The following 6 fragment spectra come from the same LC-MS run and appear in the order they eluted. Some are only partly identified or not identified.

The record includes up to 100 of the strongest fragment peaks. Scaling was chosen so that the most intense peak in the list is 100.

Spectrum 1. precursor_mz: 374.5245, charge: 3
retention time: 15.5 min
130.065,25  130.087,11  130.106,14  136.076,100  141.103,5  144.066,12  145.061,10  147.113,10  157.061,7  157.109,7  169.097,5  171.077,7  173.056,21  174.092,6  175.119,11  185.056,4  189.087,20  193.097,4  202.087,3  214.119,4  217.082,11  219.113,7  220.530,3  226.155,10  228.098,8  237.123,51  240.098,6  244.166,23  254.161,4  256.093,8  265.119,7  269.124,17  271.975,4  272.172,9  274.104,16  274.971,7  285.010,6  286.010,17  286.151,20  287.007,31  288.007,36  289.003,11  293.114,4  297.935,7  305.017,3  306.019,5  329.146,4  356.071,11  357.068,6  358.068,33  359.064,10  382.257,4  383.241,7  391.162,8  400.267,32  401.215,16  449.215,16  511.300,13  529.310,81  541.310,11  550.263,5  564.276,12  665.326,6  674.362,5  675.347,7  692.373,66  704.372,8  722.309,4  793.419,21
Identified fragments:
130.087,y1-NH3
136.076,Imm-Y
147.113,y1
214.119,b2
226.155,y2-H2O
244.166,y2
256.093,GDT-H2O internal
274.104,GDT internal
329.146,b3
382.257,y3-H2O
383.241,y3-NH3
400.267,y3
449.215,YER internal
511.300,y4-H2O
529.310,y4
550.263,TYER internal
674.362,y5-H2O
675.347,y5-NH3
692.373,y5
793.419,y6
Possible peptides: {"(+57.02)-VGDTYERPK": "75%"}

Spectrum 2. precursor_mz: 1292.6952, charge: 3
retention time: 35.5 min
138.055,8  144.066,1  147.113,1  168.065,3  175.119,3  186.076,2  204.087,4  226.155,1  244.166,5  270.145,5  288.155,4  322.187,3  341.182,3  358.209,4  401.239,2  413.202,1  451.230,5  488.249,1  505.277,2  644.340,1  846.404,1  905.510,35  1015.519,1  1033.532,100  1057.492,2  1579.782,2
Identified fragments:
147.113,y1
905.510,b16++
Possible peptides: {"QRSVRPGLSPYRALLDSLQLGPDALTVHLMN(+0.98)EVTK": "35%", "QRSVRPGLSPYRALLDSLQ(+0.98)LGPDALTVHLMNEVTK": "15%", "QRSVRPGLSPYRALLDSLQLGPDALTVHLMNEVTK via the M+1 peak": "10%"}
Deamidation and a 13C precursor both add about 1 Da.

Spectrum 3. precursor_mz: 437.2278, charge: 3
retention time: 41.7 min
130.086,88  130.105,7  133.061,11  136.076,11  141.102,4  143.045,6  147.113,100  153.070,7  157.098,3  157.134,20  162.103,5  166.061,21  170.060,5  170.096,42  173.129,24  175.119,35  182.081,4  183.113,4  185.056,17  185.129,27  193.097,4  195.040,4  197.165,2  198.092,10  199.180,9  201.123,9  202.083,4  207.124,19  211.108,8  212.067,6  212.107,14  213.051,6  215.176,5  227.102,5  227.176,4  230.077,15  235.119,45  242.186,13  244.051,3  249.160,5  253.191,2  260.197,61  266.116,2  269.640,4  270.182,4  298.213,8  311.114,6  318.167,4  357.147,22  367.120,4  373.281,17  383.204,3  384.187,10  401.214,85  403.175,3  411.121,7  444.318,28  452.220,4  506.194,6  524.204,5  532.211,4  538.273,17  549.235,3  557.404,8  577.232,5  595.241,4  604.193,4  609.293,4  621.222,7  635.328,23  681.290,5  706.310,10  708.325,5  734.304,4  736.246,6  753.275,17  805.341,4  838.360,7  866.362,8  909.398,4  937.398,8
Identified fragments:
130.086,y1-NH3
147.113,y1
202.083,a2
212.067,b2-H2O
213.051,b2-NH3
230.077,b2
242.186,y2-H2O
260.197,y2
298.213,IAL internal
311.114,b5-NH3++
367.120,NLD(+23.96) internal
373.281,y3
411.121,D(+23.96)RD internal
444.318,y4
524.204,LD(+23.96)RD internal
557.404,y5
621.222,b5-NH3
736.246,b6-NH3
753.275,b6
838.360,a7
866.362,b7
909.398,a8
937.398,b8
Possible peptides: {"DNLDRDIALLK, carrying an aluminium ion in place of three protons (+23.958 Da) at an undetermined site": "90%"}

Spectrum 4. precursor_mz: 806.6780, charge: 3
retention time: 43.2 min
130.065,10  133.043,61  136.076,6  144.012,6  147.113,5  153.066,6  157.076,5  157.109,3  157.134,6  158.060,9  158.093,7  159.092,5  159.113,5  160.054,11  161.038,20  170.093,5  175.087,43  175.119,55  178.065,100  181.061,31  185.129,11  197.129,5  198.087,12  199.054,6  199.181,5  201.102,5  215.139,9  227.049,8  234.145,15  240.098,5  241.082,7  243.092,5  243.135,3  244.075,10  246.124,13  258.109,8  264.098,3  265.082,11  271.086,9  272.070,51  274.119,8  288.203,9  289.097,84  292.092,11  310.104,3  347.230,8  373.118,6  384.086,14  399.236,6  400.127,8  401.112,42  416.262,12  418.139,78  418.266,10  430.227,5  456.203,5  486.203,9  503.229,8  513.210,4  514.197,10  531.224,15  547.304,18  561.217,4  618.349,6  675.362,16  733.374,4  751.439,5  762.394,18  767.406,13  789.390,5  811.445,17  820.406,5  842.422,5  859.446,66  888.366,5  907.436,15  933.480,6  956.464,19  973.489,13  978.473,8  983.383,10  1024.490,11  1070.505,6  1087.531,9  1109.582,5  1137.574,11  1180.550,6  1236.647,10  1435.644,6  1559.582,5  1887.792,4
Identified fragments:
133.043,a1
157.109,y1-H2O
158.093,y1-NH3
175.119,y1
215.139,EI-CO internal
240.098,QE-H2O internal
243.135,EI internal
258.109,QE internal
271.086,b2-H2O
272.070,b2-NH3
288.203,y2
289.097,b2
399.236,y3-NH3
400.127,b3-H2O
401.112,b3-NH3
416.262,y3
418.139,b3
430.227,y7++
503.229,a4
513.210,b4-H2O
514.197,b4-NH3
531.224,b4
547.304,y4
675.362,y5
762.394,y6
842.422,y7-NH3
859.446,y7
956.464,y8-NH3
973.489,y8
983.383,b8
1070.505,y9-NH3
1087.531,y9
1435.644,y12
1559.582,b13
1887.792,y16
Possible peptides: {"C(+57.02)QEILSVDC(+57.02)STNNPSQMQLR + a calcium ion in place of two protons (+37.947 Da) (site open)": "90%"}

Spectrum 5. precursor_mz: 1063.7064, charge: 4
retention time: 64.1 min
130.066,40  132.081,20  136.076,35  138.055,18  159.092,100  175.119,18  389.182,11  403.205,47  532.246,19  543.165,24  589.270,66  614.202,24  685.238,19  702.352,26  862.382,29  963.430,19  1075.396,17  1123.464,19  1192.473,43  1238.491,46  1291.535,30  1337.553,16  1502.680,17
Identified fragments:
136.076,Imm-Y
159.092,Imm-W
175.119,y1
389.182,PYQ internal
403.205,y4
532.246,y5
543.165,b4
589.270,y6
614.202,b5
685.238,b6
702.352,y7
862.382,y8
963.430,y9
1075.396,b10-H2O
1123.464,y10
1192.473,b11
1238.491,y11
1291.535,b12
1337.553,y12
Possible peptides: {"C(+39.99)FDHAAGTSYVVGETWEKPYQGWMMVDC(+57.02)TC(+57.02)LGEGNGR": "35%"}

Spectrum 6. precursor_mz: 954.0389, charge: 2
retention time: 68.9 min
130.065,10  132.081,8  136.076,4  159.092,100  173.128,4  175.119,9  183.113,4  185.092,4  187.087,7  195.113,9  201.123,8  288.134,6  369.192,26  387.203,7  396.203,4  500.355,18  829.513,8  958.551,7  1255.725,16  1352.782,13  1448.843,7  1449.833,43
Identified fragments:
159.092,Imm-W
173.128,a2
175.119,y1
183.113,b2-H2O
185.092,PS internal
195.113,PP internal
201.123,b2
288.134,TW internal
369.192,b3-H2O
387.203,b3
500.355,y4
829.513,y7
958.551,y8
1255.725,y11
1352.782,y12
1449.833,y13
Possible peptides: {"VTWAPPPSIELTN(+0.98)LLVR": "98%"}
PTMs: deamidation on N13; Chemical formula: C89H143N21O25; Theoretical neutral mass: 1906.0564 Da; Bond coverage: 9 of 16; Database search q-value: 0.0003

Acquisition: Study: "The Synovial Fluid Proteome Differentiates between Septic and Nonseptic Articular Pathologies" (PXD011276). Sample origin: Equus caballus. The study profiles the equine synovial fluid proteome to find protein markers that separate septic from non-septic joint disease, and osteoarthritis from osteochondrosis. Synovial fluid from clinically diagnosed horses and from healthy abattoir joints was compared by label-free quantitative proteomics. The runs here cover the healthy, osteoarthritis and osteochondrosis groups. Sample conditions: material: synovial fluid; health: osteochondrosis; extract: ProteoMiner low-abundance protein enrichment, on-bead tryptic digest. Proteolytic enzyme: trypsin. Mass spectrometer used: Q Exactive.